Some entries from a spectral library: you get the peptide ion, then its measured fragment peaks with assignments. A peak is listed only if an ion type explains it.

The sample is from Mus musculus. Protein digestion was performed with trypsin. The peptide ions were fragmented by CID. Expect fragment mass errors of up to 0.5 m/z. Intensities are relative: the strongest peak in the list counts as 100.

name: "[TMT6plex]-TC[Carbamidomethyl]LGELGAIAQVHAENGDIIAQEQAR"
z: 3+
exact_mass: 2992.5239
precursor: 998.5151
ions:
  - [608.27, 29, "b10²⁺ or y11²⁺"]
  - [631.16, 17, "y5"]
  - [702.05, 43, "y6"]
  - [703.13, 25, "y6 13C"]
  - [776.23, 57, "y14²⁺"]
  - [790.65, 87, "b13²⁺"]
  - [815.15, 29, "y7"]
  - [825.99, 100, "b14²⁺ or y15²⁺"]
  - [890.35, 90, "b15²⁺ or y16²⁺"]
  - [925.50, 16, "y17²⁺"]
  - [928.22, 57, "y8"]
  - [929.29, 24, "y8 13C"]
  - [947.55, 55, "b16²⁺"]
  - [976.15, 29, "b17²⁺"]
  - [981.97, 15, "y18²⁺"]
  - [992.51, 22, "prec-H2O³⁺"]
  - [1024.77, 14, "b18-NH3²⁺ or b18-H2O²⁺"]
  - [1031.35, 36, "b8"]
  - [1032.22, 24, "b8 13C"]
  - [1033.35, 69, "b18²⁺"]
  - [1090.42, 43, "b19²⁺"]
  - [1100.23, 25, "y10"]
  - [1102.70, 14, "y21²⁺"]
  - [1144.30, 26, "b9"]
  - [1145.27, 20, "b9 13C"]
  - [1146.76, 39, "b20²⁺"]
  - [1182.43, 49, "b21²⁺"]
  - [1214.38, 31, "y11"]
  - [1215.39, 65, "b10"]
  - [1310.81, 35, "b23²⁺"]
  - [1343.43, 98, "y12 or b11"]
  - [1410.48, 14, "b25²⁺"]
  - [1414.51, 43, "y13"]
  - [1442.55, 50, "b12"]
  - [1443.39, 33, "b12 13C"]
  - [1551.49, 43, "y14"]
  - [1552.44, 47, "y14 13C"]
Certainty: confident

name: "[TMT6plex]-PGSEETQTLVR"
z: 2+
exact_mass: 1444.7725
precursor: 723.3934
ions:
  - [384.20, 5, "b2"]
  - [572.24, 4, "a4"]
  - [600.24, 26, "b4"]
  - [616.26, 6, "y5"]
  - [699.24, 5, "y6-H2O"]
  - [711.41, 4, "b5-H2O"]
  - [714.47, 100, "prec-H2O²⁺"]
  - [717.32, 37, "y6"]
  - [718.24, 4, "y6 13C"]
  - [729.37, 24, "b5"]
  - [830.46, 8, "b6"]
  - [846.36, 19, "y7"]
  - [975.61, 14, "y8"]
  - [1041.39, 10, "b8-H2O"]
  - [1059.49, 12, "b8"]
  - [1062.47, 7, "y9"]
  - [1119.52, 11, "y10"]
  - [1154.45, 4, "b9-H2O"]
  - [1172.54, 18, "b9"]
  - [1271.57, 26, "b10"]
  - [1272.66, 5, "b10 13C"]
Certainty: confident

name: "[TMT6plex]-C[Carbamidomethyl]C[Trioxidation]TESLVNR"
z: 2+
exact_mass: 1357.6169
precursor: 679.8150
ions:
  - [289.28, 39, "y2"]
  - [388.33, 58, "y3"]
  - [389.35, 2, "y3 13C"]
  - [390.26, 3, "b1"]
  - [501.33, 21, "y4"]
  - [541.13, 3, "b2"]
  - [570.28, 3, "y5-H2O"]
  - [588.34, 46, "y5"]
  - [589.35, 4, "y5 13C"]
  - [614.20, 3, "a3"]
  - [624.15, 10, "b3-H2O"]
  - [642.19, 54, "b3"]
  - [670.89, 100, "prec-H2O²⁺"]
  - [717.32, 45, "y6"]
  - [718.29, 5, "y6 13C"]
  - [753.18, 27, "b4-H2O"]
  - [771.22, 23, "b4"]
  - [818.37, 6, "y7"]
  - [840.27, 8, "b5-H2O"]
  - [858.22, 11, "b5"]
  - [953.42, 42, "b6-H2O"]
  - [969.37, 3, "y8"]
  - [971.29, 10, "b6"]
  - [972.37, 3, "b6 13C"]
  - [1052.37, 2, "b7-H2O"]
  - [1070.45, 57, "b7"]
Certainty: fairly confident